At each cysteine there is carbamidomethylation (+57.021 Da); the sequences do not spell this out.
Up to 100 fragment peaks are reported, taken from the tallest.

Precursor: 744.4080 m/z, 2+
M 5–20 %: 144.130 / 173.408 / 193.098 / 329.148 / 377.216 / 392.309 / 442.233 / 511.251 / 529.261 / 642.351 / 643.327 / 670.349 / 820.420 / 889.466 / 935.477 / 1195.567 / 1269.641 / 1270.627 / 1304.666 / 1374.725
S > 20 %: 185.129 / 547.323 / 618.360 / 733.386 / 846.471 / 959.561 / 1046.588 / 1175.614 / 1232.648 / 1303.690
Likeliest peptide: IAAGESLIDAGLTTR
Reliability: 0.99
Chemical formula: C63H110N18O23 | Calculated mass: 1486.7991 Da | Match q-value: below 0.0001 | Protein match: Transcriptional regulatory protein DevR (DosR) (devR2, A0A0D8FTX0) | Position in protein: 118-132 | Organism: Ferrimicrobium acidiphilum
Ion assignments:
y8 846.471
y10 1046.588
y7 733.386
y13 1303.690
y12 1232.648
y9 959.561
y6 618.360
b2 185.129
y5 547.323
b7 642.351
y14 1374.725
y3 377.216
b6 529.261
internal AAGE 329.148
b6-H2O 511.251
b5 442.233

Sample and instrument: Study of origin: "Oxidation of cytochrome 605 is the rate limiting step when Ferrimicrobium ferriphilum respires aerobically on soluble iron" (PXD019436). Sample: Ferrimicrobium acidiphilum DSM 19497. The sample: strain: DSM 19497; material: cells. Proteins were digested with trypsin. The mass spectrometer used was Orbitrap Fusion, with HCD as the fragmentation method.